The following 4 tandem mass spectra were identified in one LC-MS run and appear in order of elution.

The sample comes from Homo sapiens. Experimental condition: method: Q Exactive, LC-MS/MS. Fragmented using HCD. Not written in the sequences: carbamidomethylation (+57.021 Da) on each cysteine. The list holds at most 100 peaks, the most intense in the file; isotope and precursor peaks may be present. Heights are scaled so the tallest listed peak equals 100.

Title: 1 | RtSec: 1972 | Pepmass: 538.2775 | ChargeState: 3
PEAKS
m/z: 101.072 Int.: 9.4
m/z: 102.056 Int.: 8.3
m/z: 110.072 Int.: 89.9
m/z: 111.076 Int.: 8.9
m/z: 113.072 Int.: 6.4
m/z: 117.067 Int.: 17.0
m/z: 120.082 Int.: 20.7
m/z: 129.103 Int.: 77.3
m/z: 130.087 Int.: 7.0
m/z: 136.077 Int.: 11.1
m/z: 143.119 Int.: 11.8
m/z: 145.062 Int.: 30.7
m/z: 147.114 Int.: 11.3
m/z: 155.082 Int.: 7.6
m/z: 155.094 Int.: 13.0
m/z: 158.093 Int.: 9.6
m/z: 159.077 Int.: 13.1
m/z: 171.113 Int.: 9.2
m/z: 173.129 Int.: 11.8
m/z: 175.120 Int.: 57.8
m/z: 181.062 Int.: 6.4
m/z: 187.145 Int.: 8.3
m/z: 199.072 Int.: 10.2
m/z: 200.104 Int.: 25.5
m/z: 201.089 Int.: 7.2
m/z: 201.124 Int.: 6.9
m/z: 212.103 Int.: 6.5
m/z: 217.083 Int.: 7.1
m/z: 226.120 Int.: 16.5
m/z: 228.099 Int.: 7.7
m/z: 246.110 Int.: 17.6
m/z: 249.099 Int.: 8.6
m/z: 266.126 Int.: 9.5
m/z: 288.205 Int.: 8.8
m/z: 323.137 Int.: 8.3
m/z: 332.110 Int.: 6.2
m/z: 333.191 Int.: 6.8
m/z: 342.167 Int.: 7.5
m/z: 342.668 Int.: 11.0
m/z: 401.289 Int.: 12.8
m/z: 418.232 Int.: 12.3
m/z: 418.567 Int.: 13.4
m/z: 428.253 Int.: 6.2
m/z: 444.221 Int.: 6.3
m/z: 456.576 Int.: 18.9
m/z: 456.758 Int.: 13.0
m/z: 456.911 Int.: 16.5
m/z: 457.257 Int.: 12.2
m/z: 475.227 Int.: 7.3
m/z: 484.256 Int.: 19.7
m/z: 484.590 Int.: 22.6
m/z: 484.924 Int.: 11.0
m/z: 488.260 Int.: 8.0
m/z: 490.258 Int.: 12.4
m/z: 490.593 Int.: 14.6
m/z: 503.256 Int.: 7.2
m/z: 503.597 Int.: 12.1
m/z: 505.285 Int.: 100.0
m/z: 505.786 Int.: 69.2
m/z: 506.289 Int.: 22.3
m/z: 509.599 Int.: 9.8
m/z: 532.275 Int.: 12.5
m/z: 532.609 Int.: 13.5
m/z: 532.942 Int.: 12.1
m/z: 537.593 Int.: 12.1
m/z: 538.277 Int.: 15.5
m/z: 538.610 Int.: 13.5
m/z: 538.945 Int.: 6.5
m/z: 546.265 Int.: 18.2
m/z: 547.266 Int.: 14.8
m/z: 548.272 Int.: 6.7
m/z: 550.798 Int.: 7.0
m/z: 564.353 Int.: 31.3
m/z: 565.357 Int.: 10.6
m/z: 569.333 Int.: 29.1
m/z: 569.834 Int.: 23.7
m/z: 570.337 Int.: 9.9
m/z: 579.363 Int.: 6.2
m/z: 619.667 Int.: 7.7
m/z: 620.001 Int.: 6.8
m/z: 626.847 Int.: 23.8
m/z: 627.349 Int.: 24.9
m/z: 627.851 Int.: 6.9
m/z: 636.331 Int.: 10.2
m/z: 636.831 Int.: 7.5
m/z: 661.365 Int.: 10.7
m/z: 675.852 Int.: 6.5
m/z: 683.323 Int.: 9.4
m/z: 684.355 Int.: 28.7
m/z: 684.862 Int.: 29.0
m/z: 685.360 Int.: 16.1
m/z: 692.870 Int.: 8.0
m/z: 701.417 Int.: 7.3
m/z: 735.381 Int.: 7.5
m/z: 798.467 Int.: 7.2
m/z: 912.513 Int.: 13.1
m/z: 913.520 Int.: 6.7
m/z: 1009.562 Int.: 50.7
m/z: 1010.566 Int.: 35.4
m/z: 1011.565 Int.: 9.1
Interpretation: SGTN(+0.98)DKPGGPHYILR
Probability correct: 99%
Organism: Homo sapiens
Labelled peaks:
  175.120 y1
  288.205 y2
  401.289 y3
  564.353 y4
  701.417 y5
  798.467 y6
  428.253 y7^2
  912.513 y8
  456.758 y8^2
  1009.562 y9
  505.285 y9^2
  569.333 y10^2
  626.847 y11^2
  684.355 y12^2
  456.576 y12^3
  490.258 y13^3
  145.062 b2
  246.110 b3
  158.093 y1-NH3
  675.852 y12-NH3^2
  228.099 b3-H2O
  117.067 a2
  532.275 p-H2O^3
  538.277 p^3
  155.082 internal PG
  159.077 internal GT
  199.072 internal TN(+0.98)-H2O
  212.103 internal PGG
  217.083 internal TN(+0.98)
  332.110 internal TN(+0.98)D
  110.072 H immonium
  136.077 Y immonium
  111.076 H immonium+i
  456.911 y12^3+i
  457.257 y8^2+i
  490.593 y13^3+i
  505.786 y9^2+i
  506.289 y9^2+2i
  532.609 p-H2O^3+i
  532.942 p-H2O^3+2i
  538.610 p^3+i
  538.945 p^3+2i
  565.357 y4+i
  569.834 y10^2+i
  570.337 y10^2+2i
  627.349 y11^2+i
  627.851 y11^2+2i
  684.862 y12^2+i
  685.360 y12^2+2i
  913.520 y8+i
  1010.566 y9+i
  1011.565 y9+2i

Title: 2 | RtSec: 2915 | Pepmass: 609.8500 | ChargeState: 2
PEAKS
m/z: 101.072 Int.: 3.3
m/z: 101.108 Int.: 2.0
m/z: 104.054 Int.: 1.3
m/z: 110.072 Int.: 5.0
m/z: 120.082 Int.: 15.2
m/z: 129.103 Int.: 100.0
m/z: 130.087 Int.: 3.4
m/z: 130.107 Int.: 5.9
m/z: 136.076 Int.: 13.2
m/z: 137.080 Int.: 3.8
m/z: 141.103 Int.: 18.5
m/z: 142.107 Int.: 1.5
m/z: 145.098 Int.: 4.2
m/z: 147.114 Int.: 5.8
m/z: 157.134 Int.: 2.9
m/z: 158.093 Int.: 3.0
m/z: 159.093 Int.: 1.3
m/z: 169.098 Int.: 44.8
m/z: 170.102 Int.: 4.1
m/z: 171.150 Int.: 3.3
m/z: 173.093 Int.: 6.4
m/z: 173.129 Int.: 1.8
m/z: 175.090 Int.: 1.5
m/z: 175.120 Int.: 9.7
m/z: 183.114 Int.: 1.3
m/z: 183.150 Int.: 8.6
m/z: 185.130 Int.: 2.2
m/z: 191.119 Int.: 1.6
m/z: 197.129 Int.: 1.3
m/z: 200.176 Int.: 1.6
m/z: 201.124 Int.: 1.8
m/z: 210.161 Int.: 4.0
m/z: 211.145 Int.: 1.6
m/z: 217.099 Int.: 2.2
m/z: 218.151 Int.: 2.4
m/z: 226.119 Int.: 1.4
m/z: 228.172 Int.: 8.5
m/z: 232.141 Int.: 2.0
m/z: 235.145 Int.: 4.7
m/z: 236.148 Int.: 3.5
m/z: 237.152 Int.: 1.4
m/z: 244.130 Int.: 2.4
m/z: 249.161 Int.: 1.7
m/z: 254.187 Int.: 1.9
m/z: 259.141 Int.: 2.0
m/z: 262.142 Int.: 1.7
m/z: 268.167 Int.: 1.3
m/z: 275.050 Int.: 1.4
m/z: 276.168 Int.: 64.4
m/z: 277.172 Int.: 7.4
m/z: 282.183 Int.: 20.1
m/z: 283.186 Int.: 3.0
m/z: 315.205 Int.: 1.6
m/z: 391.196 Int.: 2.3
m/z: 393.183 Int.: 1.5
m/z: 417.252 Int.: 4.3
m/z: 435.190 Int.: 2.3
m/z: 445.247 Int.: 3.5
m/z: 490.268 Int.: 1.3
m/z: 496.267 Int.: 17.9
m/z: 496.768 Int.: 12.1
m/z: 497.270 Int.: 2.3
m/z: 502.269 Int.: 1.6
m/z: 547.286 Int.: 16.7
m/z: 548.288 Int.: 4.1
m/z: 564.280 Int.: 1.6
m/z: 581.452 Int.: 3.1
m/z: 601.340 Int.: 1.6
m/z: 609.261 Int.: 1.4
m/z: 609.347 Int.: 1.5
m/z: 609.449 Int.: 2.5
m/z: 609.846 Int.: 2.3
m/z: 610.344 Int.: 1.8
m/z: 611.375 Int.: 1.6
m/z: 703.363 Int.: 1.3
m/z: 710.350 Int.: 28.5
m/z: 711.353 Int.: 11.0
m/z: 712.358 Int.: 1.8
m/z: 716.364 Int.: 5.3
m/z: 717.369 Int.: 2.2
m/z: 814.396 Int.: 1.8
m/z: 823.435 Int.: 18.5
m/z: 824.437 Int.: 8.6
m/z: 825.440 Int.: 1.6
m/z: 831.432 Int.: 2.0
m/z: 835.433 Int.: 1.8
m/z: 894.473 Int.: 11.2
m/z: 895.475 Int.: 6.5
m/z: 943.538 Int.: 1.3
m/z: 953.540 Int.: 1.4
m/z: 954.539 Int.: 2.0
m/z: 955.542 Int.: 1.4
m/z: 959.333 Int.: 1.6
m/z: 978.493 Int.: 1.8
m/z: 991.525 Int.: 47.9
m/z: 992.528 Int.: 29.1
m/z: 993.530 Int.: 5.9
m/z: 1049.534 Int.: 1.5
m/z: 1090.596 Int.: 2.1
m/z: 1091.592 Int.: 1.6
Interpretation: KVPAIYGVDTR
Probability correct: 99%
Organism: Homo sapiens
Labelled peaks:
  175.120 y1
  276.168 y2
  391.196 y3
  490.268 y4
  547.286 y5
  710.350 y6
  823.435 y7
  894.473 y8
  991.525 y9
  496.267 y9^2
  1090.596 y10
  228.172 b2
  943.538 b9
  158.093 y1-NH3
  259.141 y2-NH3
  210.161 b2-H2O
  211.145 b2-NH3
  101.108 a1
  200.176 a2
  601.340 p-NH3^2
  609.846 p^2
  141.103 internal PA-CO
  157.134 internal AI-CO
  169.098 internal PA
  185.130 internal AI
  197.129 internal VP
  268.167 internal VPA
  282.183 internal PAI
  435.190 internal YGVD
  445.247 internal PAIY
  502.269 internal PAIYG
  136.076 Y immonium
  137.080 Y immonium+i
  142.107 internal PA-CO+i
  170.102 internal PA+i
  277.172 y2+i
  283.186 internal PAI+i
  496.768 y9^2+i
  497.270 y9^2+2i
  548.288 y5+i
  610.344 p^2+i
  711.353 y6+i
  712.358 y6+2i
  824.437 y7+i
  825.440 y7+2i
  895.475 y8+i
  992.528 y9+i
  993.530 y9+2i
  1091.592 y10+i

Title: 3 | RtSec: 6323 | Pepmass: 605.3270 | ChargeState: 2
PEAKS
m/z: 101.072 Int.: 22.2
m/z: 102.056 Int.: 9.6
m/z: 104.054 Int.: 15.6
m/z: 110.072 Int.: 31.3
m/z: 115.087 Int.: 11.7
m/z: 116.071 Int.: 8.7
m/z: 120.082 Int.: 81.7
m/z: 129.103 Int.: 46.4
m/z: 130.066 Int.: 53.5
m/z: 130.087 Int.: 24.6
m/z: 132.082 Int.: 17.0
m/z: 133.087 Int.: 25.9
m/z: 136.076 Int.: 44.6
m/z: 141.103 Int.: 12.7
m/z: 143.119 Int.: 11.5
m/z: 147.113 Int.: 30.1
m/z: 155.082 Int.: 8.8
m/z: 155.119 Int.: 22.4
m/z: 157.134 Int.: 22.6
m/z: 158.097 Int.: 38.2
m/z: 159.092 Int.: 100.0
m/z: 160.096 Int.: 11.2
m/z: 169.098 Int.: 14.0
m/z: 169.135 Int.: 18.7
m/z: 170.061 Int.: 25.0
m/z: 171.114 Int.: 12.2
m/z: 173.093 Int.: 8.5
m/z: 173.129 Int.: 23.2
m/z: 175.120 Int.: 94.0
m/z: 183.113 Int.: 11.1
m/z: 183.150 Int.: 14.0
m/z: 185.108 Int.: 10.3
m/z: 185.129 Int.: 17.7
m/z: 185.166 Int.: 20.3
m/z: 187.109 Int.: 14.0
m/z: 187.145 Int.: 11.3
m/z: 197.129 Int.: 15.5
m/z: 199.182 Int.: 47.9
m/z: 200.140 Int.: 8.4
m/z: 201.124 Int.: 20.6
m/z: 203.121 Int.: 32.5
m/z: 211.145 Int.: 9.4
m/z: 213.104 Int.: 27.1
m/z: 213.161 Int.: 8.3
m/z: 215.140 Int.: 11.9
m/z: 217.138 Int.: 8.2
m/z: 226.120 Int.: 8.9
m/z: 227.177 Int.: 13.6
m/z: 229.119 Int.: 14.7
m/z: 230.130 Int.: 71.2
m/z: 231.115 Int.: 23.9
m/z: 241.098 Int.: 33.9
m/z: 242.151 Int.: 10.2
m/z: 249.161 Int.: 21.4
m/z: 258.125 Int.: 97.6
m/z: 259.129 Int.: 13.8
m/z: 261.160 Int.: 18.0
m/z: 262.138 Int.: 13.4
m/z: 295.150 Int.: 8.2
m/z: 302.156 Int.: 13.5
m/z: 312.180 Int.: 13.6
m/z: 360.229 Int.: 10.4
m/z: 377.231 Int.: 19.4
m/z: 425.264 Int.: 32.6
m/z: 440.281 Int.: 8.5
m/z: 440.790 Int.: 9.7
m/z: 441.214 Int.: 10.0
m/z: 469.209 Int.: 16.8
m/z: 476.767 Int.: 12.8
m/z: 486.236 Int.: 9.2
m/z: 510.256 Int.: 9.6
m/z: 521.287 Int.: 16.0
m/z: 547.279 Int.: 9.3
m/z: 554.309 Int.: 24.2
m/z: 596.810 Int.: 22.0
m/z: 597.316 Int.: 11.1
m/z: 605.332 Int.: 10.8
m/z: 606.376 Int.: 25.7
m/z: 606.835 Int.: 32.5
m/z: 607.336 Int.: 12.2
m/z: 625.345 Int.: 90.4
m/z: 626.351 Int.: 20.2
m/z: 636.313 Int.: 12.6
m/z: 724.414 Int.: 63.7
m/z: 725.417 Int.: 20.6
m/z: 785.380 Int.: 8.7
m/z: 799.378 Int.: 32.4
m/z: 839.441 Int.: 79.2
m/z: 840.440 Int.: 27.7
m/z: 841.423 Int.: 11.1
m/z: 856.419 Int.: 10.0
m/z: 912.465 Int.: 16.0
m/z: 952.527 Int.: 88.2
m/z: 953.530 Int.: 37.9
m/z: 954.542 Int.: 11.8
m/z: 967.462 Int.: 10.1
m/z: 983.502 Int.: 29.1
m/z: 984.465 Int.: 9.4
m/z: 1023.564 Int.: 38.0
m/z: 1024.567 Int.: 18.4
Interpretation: WALDVAELHR
Probability correct: 99%
Organism: Homo sapiens
Labelled peaks:
  175.120 y1
  312.180 y2
  425.264 y3
  554.309 y4
  625.345 y5
  724.414 y6
  839.441 y7
  952.527 y8
  476.767 y8^2
  1023.564 y9
  258.125 b2
  486.236 b4
  785.380 b7
  295.150 y2-NH3
  230.130 a2
  596.810 p-NH3^2
  102.056 E immonium
  110.072 H immonium
  159.092 W immonium
  160.096 W immonium+i
  259.129 b2+i
  597.316 p-NH3^2+i
  626.351 y5+i
  725.417 y6+i
  840.440 y7+i
  953.530 y8+i
  1024.567 y9+i

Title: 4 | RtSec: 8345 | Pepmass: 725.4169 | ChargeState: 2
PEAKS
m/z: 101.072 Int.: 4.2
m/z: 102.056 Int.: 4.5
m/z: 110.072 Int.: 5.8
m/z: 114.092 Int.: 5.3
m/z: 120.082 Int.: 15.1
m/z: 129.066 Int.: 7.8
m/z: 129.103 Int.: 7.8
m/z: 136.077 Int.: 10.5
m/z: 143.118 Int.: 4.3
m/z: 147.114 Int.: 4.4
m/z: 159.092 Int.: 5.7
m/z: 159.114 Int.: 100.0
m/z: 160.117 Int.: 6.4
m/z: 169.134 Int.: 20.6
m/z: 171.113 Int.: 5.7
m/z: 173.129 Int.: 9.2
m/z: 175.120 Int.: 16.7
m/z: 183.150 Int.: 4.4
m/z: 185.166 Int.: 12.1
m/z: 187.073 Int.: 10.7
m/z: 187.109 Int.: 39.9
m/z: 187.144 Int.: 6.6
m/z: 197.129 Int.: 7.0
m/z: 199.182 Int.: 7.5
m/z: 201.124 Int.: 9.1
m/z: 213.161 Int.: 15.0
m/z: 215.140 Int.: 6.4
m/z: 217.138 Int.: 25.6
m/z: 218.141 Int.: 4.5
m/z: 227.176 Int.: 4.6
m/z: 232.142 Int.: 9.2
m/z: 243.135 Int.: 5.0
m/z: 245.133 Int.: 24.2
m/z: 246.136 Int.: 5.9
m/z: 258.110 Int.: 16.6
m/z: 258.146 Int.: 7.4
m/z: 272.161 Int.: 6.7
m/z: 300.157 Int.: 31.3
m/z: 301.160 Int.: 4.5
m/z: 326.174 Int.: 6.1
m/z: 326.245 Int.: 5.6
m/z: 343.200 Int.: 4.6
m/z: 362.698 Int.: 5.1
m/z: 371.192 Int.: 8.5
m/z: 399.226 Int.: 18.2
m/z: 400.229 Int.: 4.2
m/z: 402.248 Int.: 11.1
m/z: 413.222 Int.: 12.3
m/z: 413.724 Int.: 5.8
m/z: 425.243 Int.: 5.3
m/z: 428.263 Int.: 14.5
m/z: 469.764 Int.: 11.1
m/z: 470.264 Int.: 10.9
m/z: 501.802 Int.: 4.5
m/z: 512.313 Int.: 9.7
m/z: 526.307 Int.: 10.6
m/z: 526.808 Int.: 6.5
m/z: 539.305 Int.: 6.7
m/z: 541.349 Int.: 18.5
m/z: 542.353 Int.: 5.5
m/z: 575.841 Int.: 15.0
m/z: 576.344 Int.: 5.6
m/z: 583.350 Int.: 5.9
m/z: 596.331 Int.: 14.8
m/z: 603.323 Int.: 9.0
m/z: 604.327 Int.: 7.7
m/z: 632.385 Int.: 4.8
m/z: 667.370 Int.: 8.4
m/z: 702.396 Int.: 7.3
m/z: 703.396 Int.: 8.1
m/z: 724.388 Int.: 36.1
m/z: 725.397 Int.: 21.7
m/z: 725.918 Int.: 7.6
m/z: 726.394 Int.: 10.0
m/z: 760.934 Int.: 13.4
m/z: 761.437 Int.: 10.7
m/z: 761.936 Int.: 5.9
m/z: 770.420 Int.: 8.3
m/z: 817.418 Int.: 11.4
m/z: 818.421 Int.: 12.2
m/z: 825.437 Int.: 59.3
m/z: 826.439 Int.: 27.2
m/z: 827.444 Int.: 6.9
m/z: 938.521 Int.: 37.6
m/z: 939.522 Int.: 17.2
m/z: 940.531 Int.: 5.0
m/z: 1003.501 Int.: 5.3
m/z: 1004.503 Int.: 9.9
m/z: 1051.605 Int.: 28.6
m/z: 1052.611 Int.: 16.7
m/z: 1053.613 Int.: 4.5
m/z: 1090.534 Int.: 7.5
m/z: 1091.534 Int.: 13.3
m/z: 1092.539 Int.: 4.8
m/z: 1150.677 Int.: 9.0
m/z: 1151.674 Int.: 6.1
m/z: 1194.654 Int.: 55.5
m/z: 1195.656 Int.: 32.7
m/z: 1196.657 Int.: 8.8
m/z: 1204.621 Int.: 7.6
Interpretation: GEIVLITGAGHGIGR
Probability correct: 99%
Labelled peaks:
  175.120 y1
  232.142 y2
  402.248 y4
  539.305 y5
  596.331 y6
  667.370 y7
  362.698 y8^2
  825.437 y9
  413.222 y9^2
  938.521 y10
  469.764 y10^2
  1051.605 y11
  526.307 y11^2
  1150.677 y12
  575.841 y12^2
  632.385 y13^2
  187.073 b2
  300.157 b3
  399.226 b4
  512.313 b5
  272.161 a3
  326.245 internal IVL
  343.200 internal ITGA
  102.056 E immonium
  110.072 H immonium
  301.160 b3+i
  400.229 b4+i
  413.724 y9^2+i
  470.264 y10^2+i
  526.808 y11^2+i
  576.344 y12^2+i
  826.439 y9+i
  827.444 y9+2i
  939.522 y10+i
  940.531 y10+2i
  1052.611 y11+i
  1053.613 y11+2i
  1151.674 y12+i
Probable co-eluting peptide: LMLSWDVSNGVAR (2+), giving b2 245.133, y6 603.323, y7 702.396, y8 817.418, y9 1003.501, y10 1090.534